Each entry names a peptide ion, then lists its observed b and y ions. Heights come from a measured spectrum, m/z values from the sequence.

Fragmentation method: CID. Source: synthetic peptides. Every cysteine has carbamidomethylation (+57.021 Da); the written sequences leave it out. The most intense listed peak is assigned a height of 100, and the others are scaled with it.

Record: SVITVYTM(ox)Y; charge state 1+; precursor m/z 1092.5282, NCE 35
593.228   100 y4
793.344   41 y6
911.454   35 b8
692.296   27 y5
663.371   26 b6
906.428   25 y7
430.164   20 y3
764.419   18 b7
500.308   11 b5
329.117   8 y2
401.239   2 b4

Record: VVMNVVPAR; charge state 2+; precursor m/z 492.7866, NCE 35
442.277   100 y4
786.429   61 y7
343.209   58 y3
393.718   52 y7^2
543.296   46 b5
655.389   30 y6
642.364   28 b6
443.252   24 y8^2
541.346   20 y5
199.144   17 b2
444.228   15 b4
271.176   9 y5^2
810.454   9 b8
175.119   7 y1
330.185   6 b3
246.156   5 y2
328.198   2 y6^2

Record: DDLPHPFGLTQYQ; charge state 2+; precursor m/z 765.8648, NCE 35
692.830   100 b12^2
1221.590   57 b11
992.484   41 b9
1384.653   35 b12
594.296   31 y10^2
650.838   26 y11^2
310.140   23 y2
1093.531   20 b10
578.257   13 b5
822.378   12 b7
539.246   11 y4
953.473   11 y8
611.299   9 b11^2
1187.584   9 y10
675.310   7 b6
709.352   6 y6
438.198   5 y3
708.351   4 y12^2
879.400   4 b8
652.330   3 y5
344.145   1 b3
547.269   1 b10^2
1090.532   1 y9

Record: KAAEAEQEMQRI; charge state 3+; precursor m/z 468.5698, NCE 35
547.302   100 y4
636.804   97 b11^2
416.262   96 y3
429.204   72 b8^2
600.299   68 b6
676.345   66 y5
402.705   53 y6^2
364.682   43 b7^2
494.724   34 b9^2
288.203   32 y2
274.155   27 y4^2
558.753   27 b10^2
728.357   22 b7
400.219   21 b4
857.400   19 b8
300.653   16 b6^2
338.676   13 y5^2
602.785   13 y10^2
502.745   8 y8^2
271.176   7 b3
471.256   6 b5
804.403   6 y6
638.304   4 y11^2
200.139   3 b2
208.634   3 y3^2
567.266   3 y9^2
988.440   2 b9
236.132   1 b5^2

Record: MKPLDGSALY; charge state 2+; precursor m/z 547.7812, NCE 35
835.420   100 y8
913.481   81 b9
182.081   31 y1
260.143   26 b2
457.244   26 b9^2
800.397   24 b8
585.307   14 b5
295.165   12 y2
510.256   7 y5
625.283   6 y6
366.202   5 y3
470.280   5 b4
729.360   5 b7
400.702   4 b8^2
453.234   4 y4
963.515   3 y9
482.261   2 y9^2
642.328   1 b6

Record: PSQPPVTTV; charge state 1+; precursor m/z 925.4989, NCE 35
613.356   100 y6
707.372   17 b7
606.325   14 b6
808.420   10 b8
741.414   5 y7
516.303   2 y5
410.203   1 b4

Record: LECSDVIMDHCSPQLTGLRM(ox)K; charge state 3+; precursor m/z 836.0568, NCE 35
1132.518   100 y19^2
901.939   51 y15^2
1052.503   51 y18^2
722.363   40 y12^2
951.473   29 y16^2
1008.987   24 y17^2
779.877   18 y13^2
845.397   15 y14^2
1197.039   9 y20^2
721.403   8 y6
530.303   7 y9^2
704.292   7 b6
893.384   7 b15^2
653.834   6 y11^2
1059.598   6 y9
403.165   5 b3
605.224   5 b5
620.355   5 y5
772.813   5 b13^2
817.376   5 b7
573.819   4 y10^2
943.908   3 b16^2
1063.443   3 b9
1443.719   3 y12
1447.565   3 b12
243.134   2 b2
724.286   2 b12^2
948.417   2 b8
962.545   2 y8
1146.630   2 y10
1180.529   2 b20^2
1200.502   2 b10
450.249   1 y3
1107.011   1 b19^2
1306.661   1 y11

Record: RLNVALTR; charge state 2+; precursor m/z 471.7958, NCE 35
667.425   100 b6
175.119   75 y1
768.473   73 b7
786.483   65 y7
554.341   61 b5
673.399   50 y6
384.235   22 b3
483.304   21 b4
460.288   20 y4
559.356   16 y5
276.167   9 y2
389.251   9 y3
270.192   6 b2
242.156   5 b4^2
277.674   3 b5^2
337.203   1 y6^2

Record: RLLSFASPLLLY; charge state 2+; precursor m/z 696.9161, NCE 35
606.379   100 b11^2
549.837   69 b10^2
1098.667   39 b10
775.446   16 b7
618.386   15 y5
688.414   13 b6
295.165   10 y2
985.583   9 b9
776.455   6 y7
493.295   5 b9^2
1211.751   4 b11
383.277   2 b3
408.249   2 y3
436.753   2 b8^2
470.309   2 b4
617.377   2 b5
705.418   2 y6
923.524   1 y8

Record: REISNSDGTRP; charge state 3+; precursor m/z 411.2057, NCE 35
399.235   100 b3
430.241   17 y4
401.688   16 b7^2
344.175   14 b6^2
558.773   8 b10^2
316.654   6 y6^2
545.268   5 y5
600.310   4 b5
373.219   3 y3
373.675   3 y7^2
272.172   2 y2
273.138   2 y5^2

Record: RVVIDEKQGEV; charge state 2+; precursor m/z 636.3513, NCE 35
583.356   100 b5
577.812   79 b10^2
840.494   65 b7
689.346   41 y6
484.780   39 b8^2
468.329   37 b4
712.399   30 b6
355.245   15 b3
432.209   14 y4
513.291   14 b9^2
560.304   14 y5
558.301   10 y10^2
968.552   8 b8
459.232   6 y8^2
804.373   6 y7
256.177   4 b2
917.457   4 y8
345.177   3 y6^2
402.690   3 y7^2
1016.526   3 y9
1115.594   3 y10
280.656   1 y5^2
304.150   1 y3
420.751   1 b7^2

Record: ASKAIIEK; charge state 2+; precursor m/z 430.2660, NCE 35
573.361   100 y5
394.747   82 y7^2
351.231   75 y6^2
502.324   28 y4
701.456   27 y6
389.239   25 y3
713.419   21 b7
147.113   17 y1
584.377   16 b6
471.293   15 b5
276.155   13 y2
358.208   12 b4
159.076   6 b2
287.171   6 b3
788.488   4 y7
251.665   2 y4^2
357.213   2 b7^2

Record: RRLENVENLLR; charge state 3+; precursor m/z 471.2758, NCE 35
562.812   100 b9^2
619.354   87 b10^2
506.270   78 b8^2
515.330   47 y4
644.373   34 y5
449.249   32 b7^2
175.119   28 y1
278.172   24 b4^2
628.359   21 y10^2
335.193   19 b5^2
384.727   11 b6^2
401.287   10 y3
743.441   10 y6
857.484   10 y7
288.203   8 y2
555.336   7 b4
157.108   5 b2^2
669.379   3 b5
213.650   2 b3^2
313.210   2 b2
426.294   2 b3
1099.611   2 y9
372.224   1 y6^2
986.527   1 y8